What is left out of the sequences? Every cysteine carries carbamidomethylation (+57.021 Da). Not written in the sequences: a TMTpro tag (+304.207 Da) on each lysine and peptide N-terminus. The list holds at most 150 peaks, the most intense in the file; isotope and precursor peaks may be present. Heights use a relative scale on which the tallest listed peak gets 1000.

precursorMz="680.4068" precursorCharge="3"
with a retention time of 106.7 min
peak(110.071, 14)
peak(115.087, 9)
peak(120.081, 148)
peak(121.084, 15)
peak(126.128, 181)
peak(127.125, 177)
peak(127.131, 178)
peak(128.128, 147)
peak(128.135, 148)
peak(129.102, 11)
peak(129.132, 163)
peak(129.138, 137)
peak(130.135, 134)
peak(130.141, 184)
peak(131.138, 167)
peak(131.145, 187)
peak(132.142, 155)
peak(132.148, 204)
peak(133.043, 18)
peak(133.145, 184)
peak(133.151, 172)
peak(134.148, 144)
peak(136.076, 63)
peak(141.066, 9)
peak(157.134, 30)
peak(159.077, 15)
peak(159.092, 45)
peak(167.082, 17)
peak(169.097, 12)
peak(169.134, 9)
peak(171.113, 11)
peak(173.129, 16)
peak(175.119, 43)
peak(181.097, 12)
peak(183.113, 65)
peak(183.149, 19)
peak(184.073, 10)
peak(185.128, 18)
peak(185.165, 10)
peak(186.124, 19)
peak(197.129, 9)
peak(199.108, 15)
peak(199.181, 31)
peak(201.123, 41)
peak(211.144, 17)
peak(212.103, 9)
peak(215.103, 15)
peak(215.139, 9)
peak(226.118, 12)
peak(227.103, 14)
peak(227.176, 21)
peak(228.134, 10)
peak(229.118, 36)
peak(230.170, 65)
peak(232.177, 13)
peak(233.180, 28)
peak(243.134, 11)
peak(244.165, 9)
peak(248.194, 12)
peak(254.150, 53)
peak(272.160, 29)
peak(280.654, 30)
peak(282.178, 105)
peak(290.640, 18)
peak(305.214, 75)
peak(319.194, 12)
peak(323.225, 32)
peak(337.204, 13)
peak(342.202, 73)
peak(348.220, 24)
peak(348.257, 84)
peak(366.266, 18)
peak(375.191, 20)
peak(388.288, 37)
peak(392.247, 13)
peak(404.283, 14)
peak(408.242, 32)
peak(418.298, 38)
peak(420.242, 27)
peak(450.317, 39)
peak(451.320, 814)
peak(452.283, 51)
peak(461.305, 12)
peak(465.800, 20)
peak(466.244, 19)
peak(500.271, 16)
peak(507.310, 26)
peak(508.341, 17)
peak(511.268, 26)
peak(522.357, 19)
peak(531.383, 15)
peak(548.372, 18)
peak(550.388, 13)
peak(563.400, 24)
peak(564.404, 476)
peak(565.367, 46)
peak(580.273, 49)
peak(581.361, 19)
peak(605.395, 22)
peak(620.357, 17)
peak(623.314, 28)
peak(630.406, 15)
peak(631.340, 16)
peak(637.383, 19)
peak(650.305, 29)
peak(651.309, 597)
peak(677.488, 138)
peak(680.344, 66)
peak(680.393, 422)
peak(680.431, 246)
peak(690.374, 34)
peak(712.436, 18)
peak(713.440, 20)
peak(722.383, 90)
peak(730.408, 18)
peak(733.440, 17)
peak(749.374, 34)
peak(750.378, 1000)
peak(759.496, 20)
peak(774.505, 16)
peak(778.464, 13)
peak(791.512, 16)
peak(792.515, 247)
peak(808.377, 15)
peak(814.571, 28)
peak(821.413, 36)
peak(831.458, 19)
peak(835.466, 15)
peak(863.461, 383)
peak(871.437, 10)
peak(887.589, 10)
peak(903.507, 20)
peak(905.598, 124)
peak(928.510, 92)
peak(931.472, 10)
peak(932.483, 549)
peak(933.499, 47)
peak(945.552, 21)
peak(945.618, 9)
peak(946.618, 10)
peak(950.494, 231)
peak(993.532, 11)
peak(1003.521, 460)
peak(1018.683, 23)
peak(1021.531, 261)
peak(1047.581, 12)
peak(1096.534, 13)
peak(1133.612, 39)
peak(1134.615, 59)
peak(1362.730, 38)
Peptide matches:
1) DCAVLSAILDLIK 99%
Formula: C79[13C]14H161N17[15N]4O26S; Calculated mass: 2038.1993 Da; Explained intensity: 75%; Backbone bonds with an ion: 12 of 12; Measured neutral mass: 2038.199 Da
Fragment assignments: 451.320 = y1+ | 564.404 = y2+ | 677.488 = y3+ | 792.515 = y4+ | 905.598 = y5+ | 1018.683 = y6+ | 420.242 = b1+ | 580.273 = b2+ | 651.309 = b3+ | 750.378 = b4+ | 863.461 = b5+ | 950.494 = b6+ | 1021.531 = b7+ | 1134.615 = b8+ | 1362.730 = b10+ | 774.505 = y4-H2O+ | 887.589 = y5-H2O+ | 932.483 = b6-H2O+ | 1003.521 = b7-H2O+ | 392.247 = a1+ | 623.314 = a3+ | 722.383 = a4+ | 835.466 = a5+ | 993.532 = a7+ | 141.066 = internal-SA-H2O | 157.134 = internal-AI-CO | 159.077 = internal-SA | 171.113 = internal-AV | 173.129 = internal-LS-CO | 183.113 = internal-LS-H2O | 185.128 = internal-AI | 199.181 = internal-IL-CO | 201.123 = internal-LS | 227.176 = internal-IL | 229.118 = internal-LD | 254.150 = internal-LSA-H2O | 272.160 = internal-LSA | 342.202 = internal-ILD | 133.043 = C(cam) immonium | 305.214 = cleaved tag | 126.128 = tag reporter | 127.125 = tag reporter | 127.131 = tag reporter | 128.128 = tag reporter | 128.135 = tag reporter | 129.132 = tag reporter | 129.138 = tag reporter | 130.135 = tag reporter | 130.141 = tag reporter | 131.138 = tag reporter | 131.145 = tag reporter | 132.142 = tag reporter | 132.148 = tag reporter | 133.145 = tag reporter | 133.151 = tag reporter | 134.148 = tag reporter

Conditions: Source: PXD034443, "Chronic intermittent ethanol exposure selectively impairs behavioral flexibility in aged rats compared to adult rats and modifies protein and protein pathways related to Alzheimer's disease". The sample derives from Rattus norvegicus. Sample details: material: hippocampus; time: young adult (8 weeks old at start); tmt mix: ethanol gavage and water gavage rats; fraction: 20. Enzyme used for proteolysis: trypsin. The instrument used was Q Exactive HF.